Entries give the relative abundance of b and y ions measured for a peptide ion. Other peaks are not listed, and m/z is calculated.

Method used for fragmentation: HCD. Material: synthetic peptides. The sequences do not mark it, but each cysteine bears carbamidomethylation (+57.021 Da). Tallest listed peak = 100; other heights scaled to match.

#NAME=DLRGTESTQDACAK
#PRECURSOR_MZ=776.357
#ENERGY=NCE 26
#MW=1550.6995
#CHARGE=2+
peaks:
(147.113,6) "y1"
(218.150,9) "y2"
(378.181,9) "y3"
(385.219,4) "b3"
(449.218,26) "y4"
(552.252,5) "b10(2+)"
(564.245,4) "y5"
(587.770,2) "b11(2+)"
(662.302,4) "y12(2+)"
(672.331,6) "b6"
(703.304,1) "b13(2+)"
(718.844,100) "y13(2+)"
(793.351,1) "y7"
(860.411,2) "b8"
(880.383,5) "y8"
(988.469,4) "b9"
(1103.496,27) "b10"
(1167.495,4) "y11"
(1174.533,8) "b11"
(1334.564,4) "b12"
(1405.601,7) "b13"
//

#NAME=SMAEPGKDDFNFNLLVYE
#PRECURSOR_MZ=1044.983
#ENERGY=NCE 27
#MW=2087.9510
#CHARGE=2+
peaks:
(148.060,1) "y1"
(219.080,9) "b2"
(290.117,16) "b3"
(311.124,44) "y2"
(410.192,11) "y3"
(419.159,35) "b4"
(523.276,5) "y4"
(596.751,2) "b11(2+)"
(670.285,12) "b12(2+)"
(727.306,55) "b13(2+)"
(783.848,100) "b14(2+)"
(835.907,7) "y14(2+)"
(840.390,26) "b15(2+)"
(889.925,10) "b16(2+)"
(931.383,4) "b9"
(1078.451,4) "b10"
(1192.494,9) "b11"
(1339.562,6) "b12"
(1453.605,5) "b13"
(1566.689,5) "b14"
(1670.806,2) "y14"
(1679.773,5) "b15"
//

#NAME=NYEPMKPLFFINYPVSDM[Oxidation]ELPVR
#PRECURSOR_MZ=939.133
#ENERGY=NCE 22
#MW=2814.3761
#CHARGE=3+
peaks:
(175.119,4) "y1"
(278.114,38) "b2"
(371.240,50) "y3"
(407.156,34) "b3"
(481.734,1) "y8(2+)"
(484.324,5) "y4"
(560.778,3) "b9(2+)"
(579.795,82) "y10(2+)"
(613.367,2) "y5"
(634.313,14) "b10(2+)"
(635.249,1) "b5"
(661.326,28) "y11(2+)"
(690.855,13) "b11(2+)"
(718.348,6) "y12(2+)"
(747.876,28) "b12(2+)"
(760.402,3) "y6"
(763.344,2) "b6"
(774.890,4) "y13(2+)"
(829.408,47) "b13(2+)"
(848.424,2) "y14(2+)"
(875.429,8) "y7"
(877.934,2) "b14(2+)"
(927.468,3) "b15(2+)"
(962.461,20) "y8"
(970.984,1) "b16(2+)"
(973.481,2) "b8"
(1061.530,8) "y9"
(1091.074,1) "y18(2+)"
(1120.550,8) "b9"
(1158.582,100) "y10"
(1166.537,2) "b19(2+)"
(1205.121,14) "y20(2+)"
(1223.079,6) "b20(2+)"
(1267.618,13) "b10"
(1269.642,6) "y21(2+)"
(1321.646,10) "y11"
(1380.702,8) "b11"
(1435.689,9) "y12"
(1494.745,8) "b12"
(1548.773,1) "y13"
(1657.808,11) "b13"
//

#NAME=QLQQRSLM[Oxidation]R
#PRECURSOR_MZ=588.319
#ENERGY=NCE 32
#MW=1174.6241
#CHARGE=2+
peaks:
(175.119,100) "y1"
(242.150,20) "b2"
(322.154,7) "y2"
(370.208,9) "b3"
(522.270,17) "y4"
(654.368,11) "b5"
(854.484,23) "b7"
(1001.520,31) "b8"
//

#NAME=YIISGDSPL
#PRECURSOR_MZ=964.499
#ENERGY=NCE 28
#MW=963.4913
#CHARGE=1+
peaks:
(132.102,1) "y1"
(229.155,100) "y2"
(277.155,67) "b2"
(316.187,25) "y3"
(390.239,24) "b3"
(431.214,1) "y4"
(477.271,18) "b4"
(488.235,3) "y5"
(534.292,5) "b5"
(575.267,42) "y6"
(649.319,25) "b6"
(688.351,27) "y7"
(736.351,47) "b7"
(801.435,1) "y8"
(833.404,4) "b8"
//

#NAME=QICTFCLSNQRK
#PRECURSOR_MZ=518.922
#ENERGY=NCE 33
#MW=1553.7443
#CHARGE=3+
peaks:
(147.113,35) "y1"
(216.140,3) "y3(2+)"
(242.150,8) "b2"
(273.161,2) "y4(2+)"
(303.214,5) "y2"
(316.677,14) "y5(2+)"
(373.219,9) "y6(2+)"
(431.272,12) "y3"
(453.235,44) "y7(2+)"
(526.769,55) "y8(2+)"
(545.315,32) "y4"
(577.293,76) "y9(2+)"
(632.347,100) "y5"
(657.308,94) "y10(2+)"
(704.827,5) "b11(2+)"
(713.850,7) "y11(2+)"
(745.432,57) "y6"
(905.462,46) "y7"
(1052.531,19) "y8"
(1153.578,4) "y9"
//

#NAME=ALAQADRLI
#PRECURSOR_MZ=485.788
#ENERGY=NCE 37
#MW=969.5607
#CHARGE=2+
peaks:
(132.102,4) "y1"
(185.128,63) "b2"
(245.186,3) "y2"
(256.166,7) "b3"
(358.208,1) "y6(2+)"
(401.287,33) "y3"
(455.261,1) "b5"
(516.314,19) "y4"
(587.351,82) "y5"
(715.410,45) "y6"
(726.389,4) "b7"
(786.447,100) "y7"
(899.531,3) "y8"
//

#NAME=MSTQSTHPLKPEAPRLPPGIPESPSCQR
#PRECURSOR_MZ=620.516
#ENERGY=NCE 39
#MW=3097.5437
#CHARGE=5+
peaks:
(175.119,27) "y1"
(219.080,13) "b2"
(303.178,7) "y2"
(320.127,3) "b3"
(324.150,29) "y5(2+)"
(367.666,6) "y6(2+)"
(448.186,2) "b4"
(463.208,16) "y3"
(480.714,20) "y8(2+)"
(550.240,40) "y4"
(556.282,4) "b10(2+)"
(614.293,8) "y11(2+)"
(647.293,100) "y5"
(663.339,2) "y18(3+)"
(734.325,96) "y6"
(831.425,2) "b15(2+)"
(845.938,4) "y15(2+)"
(863.368,38) "y7"
(881.457,4) "y16(2+)"
(960.420,41) "y8"
(994.505,12) "y18(2+)"
(1013.531,18) "b19(2+)"
(1111.556,4) "b10"
(1163.620,4) "y21(2+)"
//

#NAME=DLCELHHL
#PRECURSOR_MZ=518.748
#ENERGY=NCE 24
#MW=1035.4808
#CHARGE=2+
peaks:
(132.102,8) "y1"
(229.118,32) "b2"
(269.161,16) "y2"
(389.149,18) "b3"
(404.692,100) "y6(2+)"
(406.220,22) "y3"
(453.200,20) "b7(2+)"
(461.234,31) "y7(2+)"
(631.276,3) "b5"
(648.346,35) "y5"
(768.334,6) "b6"
(808.377,77) "y6"
(905.393,7) "b7"
//

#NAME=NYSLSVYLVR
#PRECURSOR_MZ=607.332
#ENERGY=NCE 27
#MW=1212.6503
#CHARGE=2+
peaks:
(175.119,5) "y1"
(274.187,3) "y2"
(278.114,38) "b2"
(365.146,10) "b3"
(387.271,4) "y3"
(425.263,1) "y7(2+)"
(478.230,1) "b4"
(550.335,19) "y4"
(565.262,1) "b5"
(649.403,13) "y5"
(664.330,1) "b6"
(736.435,53) "y6"
(849.519,31) "y7"
(936.551,100) "y8"
(1099.615,1) "y9"
//

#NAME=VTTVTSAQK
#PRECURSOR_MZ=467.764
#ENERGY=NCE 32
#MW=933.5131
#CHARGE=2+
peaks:
(147.113,48) "y1"
(201.123,73) "b2"
(275.171,23) "y2"
(433.241,32) "y4"
(534.288,84) "y5"
(633.357,50) "y6"
(734.404,100) "y7"
(835.452,37) "y8"
//